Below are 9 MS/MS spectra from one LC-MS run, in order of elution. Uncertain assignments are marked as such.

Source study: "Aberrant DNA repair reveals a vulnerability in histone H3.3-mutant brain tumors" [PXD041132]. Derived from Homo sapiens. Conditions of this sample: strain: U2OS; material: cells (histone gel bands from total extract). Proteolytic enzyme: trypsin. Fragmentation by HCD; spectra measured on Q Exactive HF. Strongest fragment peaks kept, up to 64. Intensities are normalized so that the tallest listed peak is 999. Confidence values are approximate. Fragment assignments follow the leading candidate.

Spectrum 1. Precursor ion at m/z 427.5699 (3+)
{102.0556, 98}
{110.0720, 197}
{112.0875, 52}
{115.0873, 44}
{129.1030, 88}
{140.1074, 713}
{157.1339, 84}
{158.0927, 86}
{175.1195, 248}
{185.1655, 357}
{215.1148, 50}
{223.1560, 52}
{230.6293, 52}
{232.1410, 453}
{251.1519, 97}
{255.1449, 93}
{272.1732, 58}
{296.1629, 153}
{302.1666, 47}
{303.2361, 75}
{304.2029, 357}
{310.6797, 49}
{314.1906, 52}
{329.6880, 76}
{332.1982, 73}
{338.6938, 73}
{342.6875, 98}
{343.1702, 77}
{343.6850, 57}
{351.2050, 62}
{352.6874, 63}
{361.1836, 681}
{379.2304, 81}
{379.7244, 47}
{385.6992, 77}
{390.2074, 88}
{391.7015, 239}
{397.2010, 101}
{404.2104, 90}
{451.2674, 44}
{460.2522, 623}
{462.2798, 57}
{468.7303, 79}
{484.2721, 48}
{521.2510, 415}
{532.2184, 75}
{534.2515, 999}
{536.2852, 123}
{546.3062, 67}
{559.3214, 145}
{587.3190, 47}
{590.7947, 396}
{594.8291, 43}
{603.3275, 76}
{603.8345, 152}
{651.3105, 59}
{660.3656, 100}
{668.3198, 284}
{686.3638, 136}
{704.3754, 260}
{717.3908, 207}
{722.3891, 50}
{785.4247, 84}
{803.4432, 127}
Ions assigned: 175.1195 [y1 +R]; 232.1410 [y2 +G]; 361.1836 [y3 +E]; 460.2522 [y4 +V]; 230.6293 [y4++]; 559.3214 [y5 +V]; 660.3656 [y6 +T]; 717.3908 [y7 +G]; 484.2721 [y9++ +LH]; 722.3891 [b6]; 158.0927 [y1-NH3]; 215.1148 [y2-NH3]; 343.1702 [y3-H2O]; 296.1629 [b2-H2O]; 546.3062 [b4-H2O]; 603.3275 [b5-H2O]; 302.1666 [b5-H2O++]; 704.3754 [b6-H2O]; 352.6874 [b6-H2O++]; 803.4432 [b7-H2O]; 102.0556 [a1]; 110.0720 [immonium H]; 112.0875 [immonium R-NH3]
First choice: EK(+56.03)LHGTVVEGR
Reliability: fairly high
Not ruled out: none in contention
Error: -0.5 ppm; Share of listed intensity explained: 39%; Measured neutral mass: 1279.688 Da

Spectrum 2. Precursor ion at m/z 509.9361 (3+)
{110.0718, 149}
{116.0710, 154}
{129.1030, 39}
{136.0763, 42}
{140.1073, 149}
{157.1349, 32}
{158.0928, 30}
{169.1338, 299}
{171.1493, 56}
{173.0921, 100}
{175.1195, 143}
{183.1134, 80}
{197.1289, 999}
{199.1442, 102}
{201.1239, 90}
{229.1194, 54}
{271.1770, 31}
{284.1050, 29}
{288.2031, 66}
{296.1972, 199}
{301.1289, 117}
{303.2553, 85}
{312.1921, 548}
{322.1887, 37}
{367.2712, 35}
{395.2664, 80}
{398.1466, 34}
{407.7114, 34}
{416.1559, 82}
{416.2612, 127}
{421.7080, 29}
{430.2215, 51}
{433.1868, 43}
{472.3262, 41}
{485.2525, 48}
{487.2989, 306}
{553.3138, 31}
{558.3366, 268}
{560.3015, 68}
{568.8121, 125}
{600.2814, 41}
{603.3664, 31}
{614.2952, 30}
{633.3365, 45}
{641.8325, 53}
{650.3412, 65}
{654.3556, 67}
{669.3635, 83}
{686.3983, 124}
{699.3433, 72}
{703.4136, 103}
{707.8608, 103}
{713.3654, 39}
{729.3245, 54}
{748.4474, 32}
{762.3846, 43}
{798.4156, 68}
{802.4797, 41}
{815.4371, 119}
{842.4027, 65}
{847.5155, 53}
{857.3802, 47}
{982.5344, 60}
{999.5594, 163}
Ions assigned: 175.1195 [y1 +R]; 288.2031 [y2 +L]; 416.2612 [y3 +Q]; 487.2989 [y4 +A]; 558.3366 [y5 +A]; 686.3983 [y6 +Q]; 815.4371 [y7 +E]; 999.5594 [y8 +K(+56.03)]; 568.8121 [y9++ +H]; 650.3412 [y10++ +Y]; 707.8608 [y11++ +D]; 229.1194 [b2 +LD]; 713.3654 [b5 +YHK(+56.03)]; 842.4027 [b6 +E]; 421.7080 [b6++]; 158.0928 [y1-NH3]; 271.1770 [y2-NH3]; 669.3635 [y6-NH3]; 798.4156 [y7-NH3]; 982.5344 [y8-NH3]; 560.3015 [y9-NH3++]; 641.8325 [y10-NH3++]; 699.3433 [y11-NH3++]; 201.1239 [a2]; 416.1559 [int. DYH]; 485.2525 [int. YHK(+56.03)]; 600.2814 [int. DYHK(+56.03)]; 614.2952 [int. YHK(+56.03)E]; 110.0718 [immonium H]; 136.0763 [immonium Y]
First choice: LDYHK(+56.03)EQAAQLR
Reliability: fairly high
Not ruled out: none in contention
Error: +1.5 ppm; Share of listed intensity explained: 41%; Species: Homo sapiens; Measured neutral mass: 1526.786 Da

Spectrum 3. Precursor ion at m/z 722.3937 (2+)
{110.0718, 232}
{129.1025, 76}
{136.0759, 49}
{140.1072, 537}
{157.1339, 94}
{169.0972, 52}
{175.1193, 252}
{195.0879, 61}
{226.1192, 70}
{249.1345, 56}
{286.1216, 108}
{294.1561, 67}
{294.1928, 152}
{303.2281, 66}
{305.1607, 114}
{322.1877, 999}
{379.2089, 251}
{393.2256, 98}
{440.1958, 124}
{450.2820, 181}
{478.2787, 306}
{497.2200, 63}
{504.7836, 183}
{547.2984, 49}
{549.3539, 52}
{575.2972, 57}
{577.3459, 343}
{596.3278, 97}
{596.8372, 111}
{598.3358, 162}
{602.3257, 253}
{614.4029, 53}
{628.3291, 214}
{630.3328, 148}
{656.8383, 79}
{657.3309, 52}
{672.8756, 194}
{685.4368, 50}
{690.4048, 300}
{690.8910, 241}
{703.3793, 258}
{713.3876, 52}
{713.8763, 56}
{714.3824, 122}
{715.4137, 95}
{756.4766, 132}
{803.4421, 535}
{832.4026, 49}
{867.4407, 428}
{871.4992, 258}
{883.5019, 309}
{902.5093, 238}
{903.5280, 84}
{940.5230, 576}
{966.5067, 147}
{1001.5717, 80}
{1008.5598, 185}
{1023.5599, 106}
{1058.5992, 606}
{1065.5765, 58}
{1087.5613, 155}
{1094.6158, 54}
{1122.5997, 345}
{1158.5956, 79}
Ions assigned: 175.1193 [y1 +R]; 867.4407 [y7]; 966.5067 [y8 +V]; 1065.5765 [y9 +V]; 1122.5997 [y10 +G]; 630.3328 [y11++ +H]; 322.1877 [b2 +K(+56.03)H]; 379.2089 [b3 +G]; 478.2787 [b4 +V]; 577.3459 [b5 +V]; 803.4421 [y7-CH4SO]; 902.5093 [y8-CH4SO]; 1058.5992 [y10-CH4SO]; 598.3358 [y11-CH4SO++]; 305.1607 [b2-NH3]; 157.1339 [a1]; 294.1928 [a2]; 450.2820 [a4]; 549.3539 [a5]; 713.3876 [p-H2O++]; 713.8763 [p-NH3++]; 294.1561 [int. HGV]; 393.2256 [int. HGVV]; 110.0718 [immonium H]; 136.0759 [immonium Y]
First choice: K(+56.03)HGVVPLATYM(+15.99)R
Reliability: fairly high
Not ruled out: none in contention
Error: +1.7 ppm; Share of listed intensity explained: 51%; Species: Homo sapiens; Measured neutral mass: 1442.773 Da

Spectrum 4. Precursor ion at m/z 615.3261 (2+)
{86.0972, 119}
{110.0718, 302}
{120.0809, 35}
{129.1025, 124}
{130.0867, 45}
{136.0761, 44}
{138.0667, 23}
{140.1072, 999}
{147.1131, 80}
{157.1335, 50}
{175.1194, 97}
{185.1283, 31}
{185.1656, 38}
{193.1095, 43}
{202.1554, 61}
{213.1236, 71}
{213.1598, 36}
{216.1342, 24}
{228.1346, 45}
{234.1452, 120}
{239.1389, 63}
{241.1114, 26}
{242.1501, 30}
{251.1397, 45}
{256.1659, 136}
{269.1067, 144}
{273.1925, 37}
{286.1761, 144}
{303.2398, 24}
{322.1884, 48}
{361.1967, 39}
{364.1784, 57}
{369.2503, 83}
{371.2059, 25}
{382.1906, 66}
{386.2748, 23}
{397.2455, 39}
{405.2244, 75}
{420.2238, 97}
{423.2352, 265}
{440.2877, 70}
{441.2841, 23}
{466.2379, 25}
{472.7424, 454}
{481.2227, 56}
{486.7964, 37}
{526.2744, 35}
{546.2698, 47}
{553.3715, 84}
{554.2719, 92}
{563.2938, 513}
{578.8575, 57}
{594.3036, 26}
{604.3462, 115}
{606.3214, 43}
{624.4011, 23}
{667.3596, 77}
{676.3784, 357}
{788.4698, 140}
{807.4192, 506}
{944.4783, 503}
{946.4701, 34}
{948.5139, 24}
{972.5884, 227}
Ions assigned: 175.1194 [y1 +R]; 322.1884 [y2 +F]; 466.2379 [y4 +SG]; 563.2938 [y5 +P]; 676.3784 [y6 +L]; 807.4192 [y7 +M]; 944.4783 [y8 +H]; 472.7424 [y8++]; 286.1761 [b2 +TK(+56.03)]; 423.2352 [b3 +H]; 554.2719 [b4 +M]; 667.3596 [b5 +L]; 361.1967 [y3-H2O]; 546.2698 [y5-NH3]; 405.2244 [b3-H2O]; 606.3214 [p-H2O++]; 241.1114 [int. HM-CO]; 269.1067 [int. HM]; 382.1906 [int. HML]; 86.0972 [immonium L/I]; 110.0718 [immonium H]; 120.0809 [immonium F]
First choice: TK(+56.03)HMLPSGFR
Reliability: fairly high
Not ruled out: none in contention
Error: -0.8 ppm; Share of listed intensity explained: 54%; Species: Homo sapiens; Measured neutral mass: 1228.638 Da

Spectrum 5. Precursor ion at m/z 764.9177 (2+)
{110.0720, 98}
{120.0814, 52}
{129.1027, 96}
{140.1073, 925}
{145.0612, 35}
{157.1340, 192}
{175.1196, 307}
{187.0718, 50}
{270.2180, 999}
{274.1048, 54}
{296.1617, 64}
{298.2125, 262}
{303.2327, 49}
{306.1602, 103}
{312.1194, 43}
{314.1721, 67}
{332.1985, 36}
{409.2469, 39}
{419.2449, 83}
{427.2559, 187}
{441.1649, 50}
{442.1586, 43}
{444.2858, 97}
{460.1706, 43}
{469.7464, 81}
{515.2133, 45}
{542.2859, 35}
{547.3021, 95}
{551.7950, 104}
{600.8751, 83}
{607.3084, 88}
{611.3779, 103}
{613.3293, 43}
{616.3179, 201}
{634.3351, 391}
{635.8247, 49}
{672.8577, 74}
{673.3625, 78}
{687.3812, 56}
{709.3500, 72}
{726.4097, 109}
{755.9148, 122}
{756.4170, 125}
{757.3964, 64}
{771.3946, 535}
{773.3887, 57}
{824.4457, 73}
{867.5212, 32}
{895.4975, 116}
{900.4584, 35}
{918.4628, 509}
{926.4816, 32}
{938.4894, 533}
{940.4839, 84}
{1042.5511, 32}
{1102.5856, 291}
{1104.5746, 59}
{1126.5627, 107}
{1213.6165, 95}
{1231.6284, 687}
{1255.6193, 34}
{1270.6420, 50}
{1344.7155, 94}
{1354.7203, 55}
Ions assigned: 175.1196 [y1 +R]; 306.1602 [y2 +M]; 419.2449 [y3 +L]; 547.3021 [y4 +Q]; 634.3351 [y5 +S]; 771.3946 [y6 +H]; 918.4628 [y7 +F]; 1102.5856 [y8 +K(+56.03)]; 551.7950 [y8++]; 1231.6284 [y9 +E]; 616.3179 [y9++]; 1344.7155 [y10 +I]; 672.8577 [y10++]; 298.2125 [b2 +K(+56.03)I]; 427.2559 [b3 +E]; 611.3779 [b4 +K(+56.03)]; 895.4975 [b6 +FH]; 1354.7203 [b10]; 900.4584 [y7-H2O]; 1213.6165 [y9-H2O]; 607.3084 [y9-H2O++]; 409.2469 [b3-H2O]; 157.1340 [a1]; 270.2180 [a2]; 755.9148 [p-H2O++]; 296.1617 [int. EK(+56.03)-H2O]; 314.1721 [int. EK(+56.03)]; 332.1985 [int. K(+56.03)F]; 110.0720 [immonium H]; 120.0814 [immonium F]; 673.3625 [y10++ M+1]; 756.4170 [p-H2O++ M+1]
First choice: K(+56.03)IEK(+56.03)FHSQLMR
Reliability: fairly high
Not ruled out: none in contention
Error: -1.5 ppm; Share of listed intensity explained: 66%; Species: Homo sapiens; Measured neutral mass: 1527.821 Da

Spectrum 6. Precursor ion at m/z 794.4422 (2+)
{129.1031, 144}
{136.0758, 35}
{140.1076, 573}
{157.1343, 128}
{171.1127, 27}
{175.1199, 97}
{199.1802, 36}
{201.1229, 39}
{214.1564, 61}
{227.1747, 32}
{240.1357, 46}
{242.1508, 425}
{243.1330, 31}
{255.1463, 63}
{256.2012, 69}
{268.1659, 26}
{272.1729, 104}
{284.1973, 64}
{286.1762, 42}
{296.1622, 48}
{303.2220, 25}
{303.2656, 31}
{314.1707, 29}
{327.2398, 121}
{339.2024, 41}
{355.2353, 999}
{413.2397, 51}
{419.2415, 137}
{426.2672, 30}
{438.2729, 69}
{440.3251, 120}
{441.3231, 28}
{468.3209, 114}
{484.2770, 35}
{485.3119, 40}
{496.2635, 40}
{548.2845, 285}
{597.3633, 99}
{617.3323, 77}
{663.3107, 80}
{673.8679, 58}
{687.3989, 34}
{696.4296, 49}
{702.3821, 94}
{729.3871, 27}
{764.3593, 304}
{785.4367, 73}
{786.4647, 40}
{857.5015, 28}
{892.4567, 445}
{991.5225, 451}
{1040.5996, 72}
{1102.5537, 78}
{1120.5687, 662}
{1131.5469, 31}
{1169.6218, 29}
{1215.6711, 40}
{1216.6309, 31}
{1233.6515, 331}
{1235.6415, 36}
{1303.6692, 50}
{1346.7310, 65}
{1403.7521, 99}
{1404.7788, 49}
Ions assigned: 175.1199 [y1 +R]; 272.1729 [y2 +P]; 419.2415 [y3 +F]; 548.2845 [y4 +E]; 663.3107 [y5 +D]; 764.3593 [y6 +T]; 892.4567 [y7 +K]; 991.5225 [y8 +V]; 496.2635 [y8++]; 1120.5687 [y9 +E]; 1233.6515 [y10 +I]; 617.3323 [y10++]; 1346.7310 [y11 +L]; 673.8679 [y11++]; 1403.7521 [y12 +G]; 702.3821 [y12++]; 242.1508 [b2 +K(+56.03)G]; 355.2353 [b3 +L]; 468.3209 [b4 +I]; 597.3633 [b5 +E]; 696.4296 [b6 +V]; 1040.5996 [b9 +KTD]; 255.1463 [y2-NH3]; 1102.5537 [y9-H2O]; 1216.6309 [y10-NH3]; 157.1343 [a1]; 214.1564 [a2]; 327.2398 [a3]; 440.3251 [a4]; 785.4367 [p-H2O++]; 171.1127 [int. GL]; 199.1802 [int. LI-CO]; 227.1747 [int. LI]; 243.1330 [int. IE]; 284.1973 [int. GLI]; 413.2397 [int. GLIE]
First choice: K(+56.03)GLIEVKTDEFPR
Reliability: fairly high
Not ruled out: none in contention
Error: +1.9 ppm; Share of listed intensity explained: 78%; Species: Homo sapiens; Measured neutral mass: 1586.870 Da

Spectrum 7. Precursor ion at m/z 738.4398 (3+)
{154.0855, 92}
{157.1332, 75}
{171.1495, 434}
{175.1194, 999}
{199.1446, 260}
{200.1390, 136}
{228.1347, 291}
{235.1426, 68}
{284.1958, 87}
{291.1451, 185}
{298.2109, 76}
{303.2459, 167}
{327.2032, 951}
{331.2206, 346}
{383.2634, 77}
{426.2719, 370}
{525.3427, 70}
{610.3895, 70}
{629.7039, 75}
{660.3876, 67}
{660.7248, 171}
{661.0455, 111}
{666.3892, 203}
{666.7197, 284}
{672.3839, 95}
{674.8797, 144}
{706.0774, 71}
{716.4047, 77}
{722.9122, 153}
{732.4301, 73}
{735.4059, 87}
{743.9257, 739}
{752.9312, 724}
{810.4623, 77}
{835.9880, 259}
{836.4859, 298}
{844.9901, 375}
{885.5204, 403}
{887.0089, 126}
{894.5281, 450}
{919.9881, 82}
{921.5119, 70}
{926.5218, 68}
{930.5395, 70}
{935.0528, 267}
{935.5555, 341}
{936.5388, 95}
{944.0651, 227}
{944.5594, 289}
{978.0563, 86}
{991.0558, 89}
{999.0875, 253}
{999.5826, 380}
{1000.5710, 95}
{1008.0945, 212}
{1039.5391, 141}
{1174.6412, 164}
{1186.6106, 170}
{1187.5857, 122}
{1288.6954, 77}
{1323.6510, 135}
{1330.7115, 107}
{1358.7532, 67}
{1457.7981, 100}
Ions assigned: 175.1194 [y1 +R]; 331.2206 [y2 +R]; 752.9312 [y12++]; 844.9901 [y13++ +K(+56.03)]; 894.5281 [y14++ +V]; 944.0651 [y15++ +V]; 1008.0945 [y16++ +Q]; 199.1446 [b2 +VV]; 327.2032 [b3 +Q]; 426.2719 [b4 +V]; 525.3427 [b5 +V]; 743.9257 [y12-H2O++]; 835.9880 [y13-H2O++]; 836.4859 [y13-NH3++]; 885.5204 [y14-H2O++]; 935.0528 [y15-H2O++]; 935.5555 [y15-NH3++]; 999.0875 [y16-H2O++]; 999.5826 [y16-NH3++]; 171.1495 [a2]; 200.1390 [int. VQ-CO]; 228.1347 [int. VQ]; 284.1958 [int. VK(+56.03)]; 383.2634 [int. VVK(+56.03)]; 944.5594 [y15++ M+1]
First choice: VVQVVK(+56.03)PHTPLIRFPDRR
Reliability: low
Not ruled out: none in contention
Measured neutral mass: 2212.298 Da

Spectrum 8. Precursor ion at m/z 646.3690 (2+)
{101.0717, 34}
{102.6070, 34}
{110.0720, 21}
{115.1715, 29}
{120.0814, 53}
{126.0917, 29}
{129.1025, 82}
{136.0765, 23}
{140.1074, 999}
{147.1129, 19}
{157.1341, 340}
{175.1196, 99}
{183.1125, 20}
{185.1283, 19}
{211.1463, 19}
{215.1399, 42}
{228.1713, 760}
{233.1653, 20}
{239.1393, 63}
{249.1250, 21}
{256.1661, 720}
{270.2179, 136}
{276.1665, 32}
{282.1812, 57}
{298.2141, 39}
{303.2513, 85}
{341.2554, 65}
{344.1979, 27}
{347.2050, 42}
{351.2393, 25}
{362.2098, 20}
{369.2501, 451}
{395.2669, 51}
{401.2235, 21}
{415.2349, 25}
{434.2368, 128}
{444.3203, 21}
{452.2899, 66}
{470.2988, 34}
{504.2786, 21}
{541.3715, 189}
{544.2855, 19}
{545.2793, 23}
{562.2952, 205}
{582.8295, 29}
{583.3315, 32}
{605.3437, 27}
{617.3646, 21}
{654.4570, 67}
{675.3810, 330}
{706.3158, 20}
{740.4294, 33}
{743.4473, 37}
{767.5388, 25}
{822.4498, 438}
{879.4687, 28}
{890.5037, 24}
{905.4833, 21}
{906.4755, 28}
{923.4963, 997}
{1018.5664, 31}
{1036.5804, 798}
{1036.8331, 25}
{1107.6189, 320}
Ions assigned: 175.1196 [y1 +R]; 276.1665 [y2 +T]; 347.2050 [y3 +A]; 434.2368 [y4 +S]; 562.2952 [y5 +Q]; 675.3810 [y6 +L]; 822.4498 [y7 +F]; 923.4963 [y8 +T]; 1036.5804 [y9 +I]; 1107.6189 [y10 +A]; 256.1661 [b2 +K(+56.03)A]; 369.2501 [b3 +I]; 470.2988 [b4 +T]; 617.3646 [b5 +F]; 544.2855 [y5-H2O]; 905.4833 [y8-H2O]; 906.4755 [y8-NH3]; 1018.5664 [y9-H2O]; 239.1393 [b2-NH3]; 351.2393 [b3-H2O]; 452.2899 [b4-H2O]; 157.1341 [a1]; 228.1713 [a2]; 341.2554 [a3]; 185.1283 [int. AI]; 215.1399 [int. IT]; 249.1250 [int. TF]; 344.1979 [int. ITF-H2O]; 362.2098 [int. ITF]; 101.0717 [immonium Q]; 120.0814 [immonium F]
First choice: K(+56.03)AITFLQSATR
Reliability: fairly high
Not ruled out: none in contention
Error: -4.7 ppm; Share of listed intensity explained: 73%; Species: Homo sapiens; Measured neutral mass: 1290.723 Da

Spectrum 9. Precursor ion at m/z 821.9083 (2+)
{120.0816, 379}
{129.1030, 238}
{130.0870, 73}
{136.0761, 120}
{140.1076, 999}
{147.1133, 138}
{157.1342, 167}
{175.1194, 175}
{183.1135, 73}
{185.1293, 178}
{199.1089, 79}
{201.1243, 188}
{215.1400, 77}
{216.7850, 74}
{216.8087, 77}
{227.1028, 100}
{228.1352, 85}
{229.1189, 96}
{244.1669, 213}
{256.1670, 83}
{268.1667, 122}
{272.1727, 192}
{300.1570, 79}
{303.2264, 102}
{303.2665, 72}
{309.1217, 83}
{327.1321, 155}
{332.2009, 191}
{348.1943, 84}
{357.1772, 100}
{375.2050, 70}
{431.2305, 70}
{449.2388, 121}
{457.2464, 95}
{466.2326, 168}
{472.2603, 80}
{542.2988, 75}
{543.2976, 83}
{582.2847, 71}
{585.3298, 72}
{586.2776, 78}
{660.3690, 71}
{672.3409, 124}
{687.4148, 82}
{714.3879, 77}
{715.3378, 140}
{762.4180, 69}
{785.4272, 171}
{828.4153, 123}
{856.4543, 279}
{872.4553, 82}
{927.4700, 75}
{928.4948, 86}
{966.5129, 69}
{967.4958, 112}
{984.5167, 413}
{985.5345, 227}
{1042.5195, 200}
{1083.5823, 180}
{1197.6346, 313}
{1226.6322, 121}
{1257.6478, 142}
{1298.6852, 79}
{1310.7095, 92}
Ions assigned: 147.1133 [y1 +K]; 457.2464 [y3 +YF]; 586.2776 [y4 +E]; 828.4153 [y6 +IE]; 1042.5195 [y8 +DV]; 1226.6322 [y9 +K(+56.03)]; 715.3378 [b6]; 927.4700 [b8 +VI]; 129.1030 [y1-H2O]; 130.0870 [y1-NH3]; 327.1321 [b3-H2O]; 582.2847 [b5-H2O]; 120.0816 [immonium F]; 136.0761 [immonium Y]
First choice: ESQAK(+56.03)DVIEEYFK selected as M+1
Reliability: fairly high
Not ruled out: none in contention
Share of listed intensity explained: 22%; Species: Homo sapiens; Measured neutral mass: 1641.802 Da (M+1 peak)